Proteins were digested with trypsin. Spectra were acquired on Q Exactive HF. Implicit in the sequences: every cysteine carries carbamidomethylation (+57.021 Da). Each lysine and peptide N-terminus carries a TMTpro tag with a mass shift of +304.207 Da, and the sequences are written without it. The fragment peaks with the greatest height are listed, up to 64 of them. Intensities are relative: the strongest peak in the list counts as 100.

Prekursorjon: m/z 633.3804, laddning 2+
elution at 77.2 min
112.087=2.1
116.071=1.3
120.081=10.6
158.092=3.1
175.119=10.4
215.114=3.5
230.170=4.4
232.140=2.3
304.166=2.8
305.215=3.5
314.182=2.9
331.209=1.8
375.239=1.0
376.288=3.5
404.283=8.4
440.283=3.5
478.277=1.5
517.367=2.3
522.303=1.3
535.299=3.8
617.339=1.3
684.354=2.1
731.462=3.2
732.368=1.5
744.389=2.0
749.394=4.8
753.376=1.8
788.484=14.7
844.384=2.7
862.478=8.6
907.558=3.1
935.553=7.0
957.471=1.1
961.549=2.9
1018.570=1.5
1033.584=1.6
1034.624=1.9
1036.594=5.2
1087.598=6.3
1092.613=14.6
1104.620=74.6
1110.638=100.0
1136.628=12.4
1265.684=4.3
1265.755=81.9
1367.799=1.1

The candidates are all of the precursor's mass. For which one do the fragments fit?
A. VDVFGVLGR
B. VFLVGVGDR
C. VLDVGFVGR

C

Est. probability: 0.99
What each peak is:
immonium R-NH3	112.09
immonium F	120.08
y1-NH3	158.09
y1	175.12
y2-NH3	215.11
y2	232.14
int VGF	304.17
whole tag	305.22
y3-NH3	314.18
y3	331.21
a1	376.29
b1	404.28
y4	478.28
b2	517.37
y5	535.30
y6-NH3	617.34
b4	731.46
y7-NH3	732.37
y7	749.39
b5	788.48
y8	862.48
a6	907.56
b6	935.55
b7	1034.62
prec	1265.76